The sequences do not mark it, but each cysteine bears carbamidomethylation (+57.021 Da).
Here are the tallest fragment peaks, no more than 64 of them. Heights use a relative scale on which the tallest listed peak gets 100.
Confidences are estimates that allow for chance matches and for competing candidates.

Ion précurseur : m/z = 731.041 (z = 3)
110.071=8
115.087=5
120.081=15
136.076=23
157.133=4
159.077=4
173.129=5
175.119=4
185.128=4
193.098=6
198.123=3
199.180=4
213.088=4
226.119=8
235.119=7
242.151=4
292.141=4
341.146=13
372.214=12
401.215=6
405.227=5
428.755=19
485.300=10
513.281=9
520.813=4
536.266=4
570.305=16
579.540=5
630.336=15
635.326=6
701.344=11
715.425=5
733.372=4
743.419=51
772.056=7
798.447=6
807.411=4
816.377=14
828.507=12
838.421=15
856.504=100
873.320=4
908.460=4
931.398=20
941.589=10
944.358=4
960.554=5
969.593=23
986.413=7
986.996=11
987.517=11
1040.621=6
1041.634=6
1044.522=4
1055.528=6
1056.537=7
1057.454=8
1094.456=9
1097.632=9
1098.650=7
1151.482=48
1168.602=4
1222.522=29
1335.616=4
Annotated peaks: 513.281: y4, 570.305: y5, 701.344: y6, 816.377: y7, 931.398: y8, 1094.456: y9, 1151.482: y10, 1222.522: y11, 1335.616: y12, 630.336: b6, 743.419: b7, 372.214: b7++, 856.504: b8, 428.755: b8++, 969.593: b9, 485.300: b9++, 1040.621: b10, 520.813: b10++, 1097.632: b11, 715.425: a7, 828.507: a8, 941.589: a9, 157.133: internal IA-CO, 185.128: internal IA, 235.119: internal PH, 242.151: internal IAG, 292.141: internal GPH, 405.227: internal GPHI, 110.071: imm. H, 120.081: imm. F, 136.076: imm. Y
Possible identities:
  RPYGVGLLIAGYDDMGPHIF (almost certain)
Mods: none | Chemical formula: C102H151N25O27S | Calculated mass: 2190.0932 Da | Bond coverage: 11 of 19 | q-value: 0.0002 | Neutral mass: 2190.101 Da | Specificity: one end was not made by the enzyme

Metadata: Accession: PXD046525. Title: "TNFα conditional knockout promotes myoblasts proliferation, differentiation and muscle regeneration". Sample: Mus musculus. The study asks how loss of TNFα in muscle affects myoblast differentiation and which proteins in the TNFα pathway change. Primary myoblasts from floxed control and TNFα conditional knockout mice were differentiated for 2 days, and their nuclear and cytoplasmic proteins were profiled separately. The sample: material: primary myoblasts; genotype: floxed control (Tnf flox); time: 2 days differentiation; extract: cytoplasmic protein fraction. Digestion was done with trypsin. MS instrument: Orbitrap Exploris 480 | fragmentation: HCD.